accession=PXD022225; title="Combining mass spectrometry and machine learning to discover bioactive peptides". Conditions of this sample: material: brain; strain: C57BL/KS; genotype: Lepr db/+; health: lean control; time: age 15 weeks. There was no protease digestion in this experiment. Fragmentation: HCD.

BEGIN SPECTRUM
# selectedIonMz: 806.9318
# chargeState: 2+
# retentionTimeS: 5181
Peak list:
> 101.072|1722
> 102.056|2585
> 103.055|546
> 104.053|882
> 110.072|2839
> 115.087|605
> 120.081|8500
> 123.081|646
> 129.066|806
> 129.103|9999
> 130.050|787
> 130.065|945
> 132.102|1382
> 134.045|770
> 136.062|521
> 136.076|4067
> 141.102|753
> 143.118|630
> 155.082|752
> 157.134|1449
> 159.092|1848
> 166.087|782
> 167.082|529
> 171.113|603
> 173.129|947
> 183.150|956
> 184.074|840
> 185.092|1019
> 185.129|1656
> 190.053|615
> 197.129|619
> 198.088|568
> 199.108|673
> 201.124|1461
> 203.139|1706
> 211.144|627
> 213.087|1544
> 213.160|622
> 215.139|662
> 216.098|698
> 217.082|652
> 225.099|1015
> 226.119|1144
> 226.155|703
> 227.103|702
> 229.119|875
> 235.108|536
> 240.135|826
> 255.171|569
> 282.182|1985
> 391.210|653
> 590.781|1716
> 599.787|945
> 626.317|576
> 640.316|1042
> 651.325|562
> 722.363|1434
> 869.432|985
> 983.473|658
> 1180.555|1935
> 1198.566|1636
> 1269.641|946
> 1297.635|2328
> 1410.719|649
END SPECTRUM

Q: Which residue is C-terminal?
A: Leucine or isoleucine, i.e. L/I.

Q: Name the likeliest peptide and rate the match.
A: RFSPYAFNGGTVLAI, probability 99%

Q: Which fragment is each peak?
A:
120.081	imm. F
132.102	y1
136.076	imm. Y
185.129	y2-18
198.088	GGT-18 internal
203.139	y2
216.098	GGT internal
391.210	b3
590.781	b11-18^2
599.787	b11^2
640.316	b12-18^2
651.325	b5
722.363	b6
869.432	b7
983.473	b8
1180.555	b11-18
1198.566	b11
1269.641	a12
1297.635	b12
1410.719	b13